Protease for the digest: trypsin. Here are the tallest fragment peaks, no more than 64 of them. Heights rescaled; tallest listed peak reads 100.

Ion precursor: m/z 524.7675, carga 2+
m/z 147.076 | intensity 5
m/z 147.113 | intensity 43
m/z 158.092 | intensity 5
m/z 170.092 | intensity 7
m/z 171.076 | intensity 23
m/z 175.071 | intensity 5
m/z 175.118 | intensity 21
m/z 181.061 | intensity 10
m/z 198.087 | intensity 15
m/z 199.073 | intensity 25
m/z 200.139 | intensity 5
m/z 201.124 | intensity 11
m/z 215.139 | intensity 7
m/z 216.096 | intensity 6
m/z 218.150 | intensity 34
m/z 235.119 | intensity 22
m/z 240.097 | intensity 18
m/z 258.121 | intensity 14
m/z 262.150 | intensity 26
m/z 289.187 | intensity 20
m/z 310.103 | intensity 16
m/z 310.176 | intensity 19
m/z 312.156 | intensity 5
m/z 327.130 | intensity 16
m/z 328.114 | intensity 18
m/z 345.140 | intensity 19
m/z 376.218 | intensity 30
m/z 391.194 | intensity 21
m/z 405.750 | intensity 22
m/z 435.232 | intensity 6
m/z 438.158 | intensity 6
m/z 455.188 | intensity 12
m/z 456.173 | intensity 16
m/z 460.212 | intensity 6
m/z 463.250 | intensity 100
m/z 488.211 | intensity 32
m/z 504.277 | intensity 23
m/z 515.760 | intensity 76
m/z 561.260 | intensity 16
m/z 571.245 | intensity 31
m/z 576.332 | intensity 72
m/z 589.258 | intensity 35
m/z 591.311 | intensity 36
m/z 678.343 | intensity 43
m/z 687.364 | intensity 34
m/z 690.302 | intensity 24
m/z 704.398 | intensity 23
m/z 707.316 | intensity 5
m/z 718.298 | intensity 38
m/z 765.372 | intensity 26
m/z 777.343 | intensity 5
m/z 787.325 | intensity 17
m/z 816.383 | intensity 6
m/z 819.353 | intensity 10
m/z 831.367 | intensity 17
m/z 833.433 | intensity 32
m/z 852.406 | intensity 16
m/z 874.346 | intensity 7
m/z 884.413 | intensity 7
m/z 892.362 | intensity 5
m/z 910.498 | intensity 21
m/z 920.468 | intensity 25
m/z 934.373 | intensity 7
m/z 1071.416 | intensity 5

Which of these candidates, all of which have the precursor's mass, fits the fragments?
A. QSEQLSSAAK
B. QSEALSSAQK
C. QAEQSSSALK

QSEQLSSAAK (A). Count the b and y ions that match: 11 for A, 6 for B and 3 for C.

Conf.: near certain
Peak annotations: 147.076 is SS-CO internal; 147.113 is y1+; 175.071 is SS internal; 198.087 is b2-H2O+; 199.073 is b2-NH3+; 200.139 is y2-H2O+; 201.124 is y2-NH3+; 216.096 is b2+; 218.150 is y2+; 289.187 is y3+; 327.130 is b3-H2O+; 328.114 is b3-NH3+; 345.140 is b3+; 376.218 is y4+; 455.188 is b4-H2O+; 456.173 is b4-NH3+; 463.250 is y5+; 515.760 is precursor-H2O++; 576.332 is y6+; 687.364 is y7-NH3+; 704.398 is y7+; 833.433 is y8+; 884.413 is b9-H2O+; 920.468 is y9+